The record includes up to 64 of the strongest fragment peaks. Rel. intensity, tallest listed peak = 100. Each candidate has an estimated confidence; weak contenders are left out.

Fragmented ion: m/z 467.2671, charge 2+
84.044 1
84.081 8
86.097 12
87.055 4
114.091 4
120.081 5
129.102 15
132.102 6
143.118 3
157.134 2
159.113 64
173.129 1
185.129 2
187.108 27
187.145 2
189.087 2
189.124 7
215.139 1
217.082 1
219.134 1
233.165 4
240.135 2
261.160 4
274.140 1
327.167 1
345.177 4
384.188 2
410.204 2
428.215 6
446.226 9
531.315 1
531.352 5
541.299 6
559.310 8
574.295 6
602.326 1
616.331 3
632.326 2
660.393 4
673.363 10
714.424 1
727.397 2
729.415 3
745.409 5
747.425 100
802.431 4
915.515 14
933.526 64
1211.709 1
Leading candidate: SVSEKTIGL
Reliability: 99%
Mods: none
Precursor mass error: +1.9 ppm
Intensity explained: 76%
Cleavages seen: 6 of 8
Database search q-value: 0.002
Source protein: NADH dehydrogenase (ubiquinone) complex I, assembly factor 6 (NDUFAF6, Q330K2)
Residues: 103-111
Observed mass: 932.520 Da
Order taken from the database: S1-V2, K5-T6
Interpreted peaks:
y7 747.425
prec 933.526
a2 159.113
b2 187.108
Imm-L/I 86.097
internal-SEKT 446.226
Imm-K-17 84.081
y2 189.124
y1 132.102
b7 745.409
y5 531.352
y1-18 114.091
internal-SEK 345.177
b8 802.431
y6 660.393
y7-18 729.415
internal-TI-28 187.145
b7-18 727.397
b6 632.326
internal-SE-28 189.087
internal-SE 217.082
b3 274.140
internal-TI 215.139
internal-SEK-18 327.167
Imm-E-18 84.044

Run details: The sample material stems from Homo sapiens. Protease: none. Which instrument? Orbitrap Fusion.